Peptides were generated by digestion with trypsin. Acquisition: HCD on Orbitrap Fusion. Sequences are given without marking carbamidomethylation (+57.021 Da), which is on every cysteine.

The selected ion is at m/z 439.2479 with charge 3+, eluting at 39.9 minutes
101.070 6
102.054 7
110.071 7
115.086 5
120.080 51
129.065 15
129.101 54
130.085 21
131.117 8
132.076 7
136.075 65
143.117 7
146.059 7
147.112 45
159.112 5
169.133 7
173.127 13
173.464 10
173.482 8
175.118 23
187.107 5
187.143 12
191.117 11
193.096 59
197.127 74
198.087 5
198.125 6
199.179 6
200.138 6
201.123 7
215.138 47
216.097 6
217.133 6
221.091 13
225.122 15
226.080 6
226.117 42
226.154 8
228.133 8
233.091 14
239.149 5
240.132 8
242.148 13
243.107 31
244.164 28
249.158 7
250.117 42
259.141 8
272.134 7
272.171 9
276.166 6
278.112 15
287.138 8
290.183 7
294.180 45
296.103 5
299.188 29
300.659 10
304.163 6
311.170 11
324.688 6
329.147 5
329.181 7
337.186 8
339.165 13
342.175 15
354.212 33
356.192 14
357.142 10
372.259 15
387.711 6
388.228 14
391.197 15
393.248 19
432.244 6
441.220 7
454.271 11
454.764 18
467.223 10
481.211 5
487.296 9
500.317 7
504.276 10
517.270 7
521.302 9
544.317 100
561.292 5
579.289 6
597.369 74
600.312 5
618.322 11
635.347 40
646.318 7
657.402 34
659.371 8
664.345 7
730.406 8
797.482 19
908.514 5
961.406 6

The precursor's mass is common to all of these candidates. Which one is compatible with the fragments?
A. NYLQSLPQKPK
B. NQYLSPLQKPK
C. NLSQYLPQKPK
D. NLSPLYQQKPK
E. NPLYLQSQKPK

A (NYLQSLPQKPK). Matched b and y ion counts: 9 for A, 6 for B, 7 for C, 5 for D and 5 for E.

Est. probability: 0.90
Peak assignments: 101.070 [Q immonium], 129.101 [y1-18], 130.085 [y1-17], 136.075 [Y immonium], 147.112 [y1], 226.154 [y2-18], 242.148 [y4-17^2], 244.164 [y2], 250.117 [a2], 278.112 [b2], 299.188 [y5^2], 311.170 [internal-LQS-18], 329.181 [internal-LQS], 354.212 [internal-PQK], 372.259 [y3], 391.197 [b3], 454.271 [y8-18^2], 454.764 [y8-17^2], 500.317 [y4], 597.369 [y5], 797.482 [y7], 908.514 [y8-17]